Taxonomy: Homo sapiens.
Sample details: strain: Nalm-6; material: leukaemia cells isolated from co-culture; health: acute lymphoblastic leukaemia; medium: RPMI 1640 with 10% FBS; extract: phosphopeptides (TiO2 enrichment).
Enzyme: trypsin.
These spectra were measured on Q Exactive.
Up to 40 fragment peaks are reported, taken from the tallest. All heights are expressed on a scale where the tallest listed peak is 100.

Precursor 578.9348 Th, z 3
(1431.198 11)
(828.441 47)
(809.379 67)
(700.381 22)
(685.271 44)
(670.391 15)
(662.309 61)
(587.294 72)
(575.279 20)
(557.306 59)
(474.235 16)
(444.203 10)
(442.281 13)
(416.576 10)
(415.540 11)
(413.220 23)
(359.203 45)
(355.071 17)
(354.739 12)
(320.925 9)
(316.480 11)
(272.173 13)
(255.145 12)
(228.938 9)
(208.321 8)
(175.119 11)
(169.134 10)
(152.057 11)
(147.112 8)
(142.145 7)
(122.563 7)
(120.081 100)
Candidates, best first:
  S(+79.97)RVFDLQFSTDSPR | 99%
Mods: phosphorylation on S1
Precursor mass error: +3.0 ppm
Bond coverage: 8 of 13
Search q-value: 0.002
Protein: Condensin complex subunit 2 (NCAPH, Q15003)
Protein's organism: Homo sapiens
Measured neutral mass: 1733.783 Da
Stretches of unproven order: S1-D5, L6-Q7
Peak annotations: {"immonium F": 120.081, "b5-H3PO4": 587.294, "y7": 809.379, "y6": 662.309, "b7-H3PO4": 828.441, "y3": 359.203, "b5": 685.271, "b6-H3PO4": 700.381, "y5": 575.279, "y4": 474.235, "y2": 272.173, "y2-NH3": 255.145, "y1": 175.119}